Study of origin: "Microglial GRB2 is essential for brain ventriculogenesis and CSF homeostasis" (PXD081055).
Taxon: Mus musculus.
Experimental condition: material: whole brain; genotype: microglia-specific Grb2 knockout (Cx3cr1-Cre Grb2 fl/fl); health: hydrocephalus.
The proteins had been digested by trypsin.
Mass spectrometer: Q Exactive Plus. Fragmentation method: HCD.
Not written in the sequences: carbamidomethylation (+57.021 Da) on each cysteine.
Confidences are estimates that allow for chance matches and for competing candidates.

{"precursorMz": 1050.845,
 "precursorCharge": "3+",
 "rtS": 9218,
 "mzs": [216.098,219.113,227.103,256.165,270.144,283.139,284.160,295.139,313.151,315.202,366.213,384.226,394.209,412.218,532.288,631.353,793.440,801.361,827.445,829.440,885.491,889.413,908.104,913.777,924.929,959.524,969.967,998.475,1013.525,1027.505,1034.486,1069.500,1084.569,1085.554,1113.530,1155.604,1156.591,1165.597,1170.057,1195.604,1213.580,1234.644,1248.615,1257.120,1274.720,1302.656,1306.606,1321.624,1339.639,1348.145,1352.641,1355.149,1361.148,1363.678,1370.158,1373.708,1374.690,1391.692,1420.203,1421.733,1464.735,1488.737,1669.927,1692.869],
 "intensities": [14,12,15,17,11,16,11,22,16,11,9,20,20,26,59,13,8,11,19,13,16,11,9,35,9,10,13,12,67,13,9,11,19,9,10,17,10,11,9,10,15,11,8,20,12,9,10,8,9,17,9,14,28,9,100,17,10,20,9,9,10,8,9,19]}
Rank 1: GASPVPESSLTADLLSVDAFAAPSPASTASPAK + a calcium ion in place of two protons (+37.947 Da) (site open) [highly likely, 90%]
Organism: Mus musculus
Neutral mass: 3149.513 Da
Identified fragments: 216.098: b3, 219.113: int. AF, 227.103: int. PE, 284.160: int. SPV, 295.139: b4-H2O, 313.151: b4, 315.202: y3, 384.226: y4-H2O, 394.209: b5-H2O, 412.218: b5, 829.440: y9, 969.967: y20++, 1013.525: y11, 1027.505: y21++, 1084.569: y12, 1113.530: y23++, 1155.604: y13, 1170.057: y24++, 1213.580: y25++, 1257.120: y26++, 1302.656: y14, 1321.624: y27++, 1361.148: y28-H2O++, 1370.158: y28++, 1373.708: y15